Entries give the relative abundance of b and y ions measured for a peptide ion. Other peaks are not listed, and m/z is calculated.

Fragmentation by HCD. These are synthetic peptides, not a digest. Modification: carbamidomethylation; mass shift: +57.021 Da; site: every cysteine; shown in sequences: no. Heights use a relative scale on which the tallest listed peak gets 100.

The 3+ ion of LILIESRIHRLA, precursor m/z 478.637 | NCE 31
227.1754 (10%) b2
340.2595 (1%) b3
426.7617 (10%) y7^2
491.2831 (7%) y8^2
496.2990 (1%) y4
547.8251 (18%) y9^2
604.3671 (100%) y10^2
609.3831 (2%) y5
660.9092 (16%) y11^2

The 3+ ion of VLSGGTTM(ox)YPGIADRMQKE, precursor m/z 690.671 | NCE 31
148.0604 (32%) y1
213.1598 (62%) b2
276.1554 (26%) y2
300.1918 (9%) b3
535.2545 (3%) y4
572.7926 (25%) y10^2
654.3243 (15%) y11^2
691.3556 (100%) y5
727.8420 (9%) y12^2
778.3658 (13%) y13^2
806.3825 (9%) y6
828.8896 (7%) y14^2
857.4004 (12%) y15^2
877.4196 (22%) y7
885.9111 (17%) y16^2
897.9293 (34%) b17^2
929.4271 (88%) y17^2
985.9692 (10%) y18^2
1047.5251 (7%) y9
1144.5779 (64%) y10
1307.6412 (15%) y11
1454.6766 (4%) y12

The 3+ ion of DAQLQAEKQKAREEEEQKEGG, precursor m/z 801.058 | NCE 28
133.0608 (2%) y2
187.0713 (31%) b2
262.1034 (14%) y3
315.1299 (74%) b3
390.1983 (33%) y4
428.2140 (31%) b4
518.2569 (15%) y5
556.2725 (10%) b5
595.7678 (4%) y10^2
627.3097 (7%) b6
631.2864 (11%) y11^2
647.2995 (7%) y6
684.3731 (10%) b12^2
695.3339 (13%) y12^2
748.8944 (8%) b13^2
756.3522 (6%) b7
759.3632 (16%) y13^2
813.4157 (16%) b14^2
823.4106 (28%) y14^2
877.9370 (20%) b15^2
887.9319 (32%) y15^2
923.4505 (72%) y16^2
942.4583 (58%) b16^2
987.4798 (72%) y17^2
1006.4876 (100%) b17^2
1044.0219 (71%) y18^2
1070.5350 (56%) b18^2
1108.0511 (11%) y19^2

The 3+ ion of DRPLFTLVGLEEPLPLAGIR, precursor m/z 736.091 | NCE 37
175.1190 (9%) y1
272.1353 (3%) b2
288.2030 (1%) y2
313.7029 (14%) y6^2
345.2245 (4%) y3
365.6978 (2%) b6^2
416.2616 (10%) y4
418.7713 (1%) y8^2
422.2398 (2%) b7^2
471.7740 (2%) b8^2
482.2722 (2%) b4
500.2847 (3%) b9^2
529.3456 (6%) y5
626.3984 (54%) y6
629.3406 (6%) b5
730.3882 (16%) b6
739.4825 (5%) y7
836.5353 (100%) y8
843.4723 (30%) b7
942.5407 (15%) b8
965.5778 (18%) y9
999.5622 (44%) b9
1094.6205 (15%) y10
1112.6462 (8%) b10
1207.7045 (1%) y11
1241.6888 (7%) b11
1264.7260 (8%) y12
1363.7944 (2%) y13
1370.7314 (7%) b12

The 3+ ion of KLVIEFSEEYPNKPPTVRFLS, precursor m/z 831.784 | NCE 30
106.0499 (5%) y1
219.1339 (6%) y2
242.1863 (18%) b2
341.2547 (13%) b3
410.2398 (5%) y7^2
454.3388 (9%) b4
458.7662 (36%) y8^2
522.8137 (5%) y9^2
628.3615 (12%) y11^2
709.8932 (11%) y12^2
819.4723 (19%) y7
882.4518 (12%) y15^2
916.5251 (100%) y8
955.9860 (8%) y16^2
1020.5073 (20%) y17^2
1075.5670 (13%) b9
1077.0493 (15%) y18^2
1126.5835 (25%) y19^2
1183.1256 (13%) y20^2
1238.6304 (17%) b10
1255.7157 (16%) y11